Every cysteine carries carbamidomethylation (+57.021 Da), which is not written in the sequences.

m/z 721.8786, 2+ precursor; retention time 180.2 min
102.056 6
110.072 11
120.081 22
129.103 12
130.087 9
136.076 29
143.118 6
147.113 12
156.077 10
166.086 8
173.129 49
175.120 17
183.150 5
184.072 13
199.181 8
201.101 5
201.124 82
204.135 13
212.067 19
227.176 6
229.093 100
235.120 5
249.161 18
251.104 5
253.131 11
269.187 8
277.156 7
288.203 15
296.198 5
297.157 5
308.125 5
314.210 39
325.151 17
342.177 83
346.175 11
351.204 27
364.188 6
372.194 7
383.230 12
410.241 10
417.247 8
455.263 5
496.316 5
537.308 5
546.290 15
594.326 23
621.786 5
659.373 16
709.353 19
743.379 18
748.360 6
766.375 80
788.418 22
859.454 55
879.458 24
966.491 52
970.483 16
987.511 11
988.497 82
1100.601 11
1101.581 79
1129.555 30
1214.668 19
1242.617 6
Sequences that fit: {"NNLLQ[Deamidated]AELEELR": "99%"}
Chemical formula: C61H103N17O23
Monoisotopic mass: 1441.7413 Da
Intensity explained: 52%
Peak identities: 102.06 [imm E], 175.12 [y1], 199.18 [int LL-CO], 201.10 [a2], 212.07 [b2-NH3], 227.18 [int LL], 229.09 [b2], 288.20 [y2], 325.15 [b3-NH3], 342.18 [b3], 417.25 [y3], 455.26 [b4], 546.29 [y4], 659.37 [y5], 766.38 [b7-H2O], 788.42 [y6], 859.45 [y7], 879.46 [b8-H2O], 970.48 [y8-H2O], 988.50 [y8], 1101.58 [y9], 1214.67 [y10]

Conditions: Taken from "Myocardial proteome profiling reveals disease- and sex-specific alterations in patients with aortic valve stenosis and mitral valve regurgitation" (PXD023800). Biological source: Homo sapiens. Left ventricular myocardial biopsies from patients with aortic valve stenosis, mitral valve regurgitation and healthy donor hearts were profiled by label-free proteomics to find disease- and sex-specific protein changes. Individual samples were measured on an Orbitrap Fusion, and a pooled reference peptide mix from all groups was measured on a Q Exactive HF-X. Sample conditions: run type: pooled QC; method: Q Exactive HF-X, label-free data-dependent acquisition, unfractionated. The proteins had been digested by trypsin. Fragmentation technique: HCD.